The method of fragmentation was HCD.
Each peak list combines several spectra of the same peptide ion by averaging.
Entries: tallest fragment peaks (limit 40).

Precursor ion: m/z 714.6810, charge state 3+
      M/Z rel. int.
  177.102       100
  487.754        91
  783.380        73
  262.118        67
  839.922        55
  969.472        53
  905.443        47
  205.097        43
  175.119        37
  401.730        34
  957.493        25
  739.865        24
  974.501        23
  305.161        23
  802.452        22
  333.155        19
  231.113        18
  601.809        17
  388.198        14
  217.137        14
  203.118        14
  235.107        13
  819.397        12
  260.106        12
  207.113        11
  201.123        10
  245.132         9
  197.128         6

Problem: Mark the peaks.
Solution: y1 at 175.119; y6 at 802.452; y6++ at 401.730; y8 at 974.501; y8++ at 487.754; y10++ at 601.809; y12++ at 739.865; y13++ at 783.380; y14++ at 839.922; y15++ at 905.443; y17++ at 969.472; b2 at 205.097; b3 at 262.118; b4 at 333.155; a2 at 177.102; a4 at 305.161; internal LS at 201.123; internal SF-CO at 207.113; internal ML-CO at 217.137; internal SF at 235.107; internal ML at 245.132; internal GAM at 260.106

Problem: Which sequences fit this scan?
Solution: GFGAMLSFELDGDEQTLRR
Probability correct: 99%
Lower-ranked matches: nothing close

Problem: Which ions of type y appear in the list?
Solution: y1, y6, y8, y10, y12, y13, y14, y15 and y17.

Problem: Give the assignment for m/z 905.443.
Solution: The peak at m/z 905.443 is y15++: the last 15 residues (MLSFELDGDEQTLRR), charge 2+.

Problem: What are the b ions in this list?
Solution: b2, b3 and b4.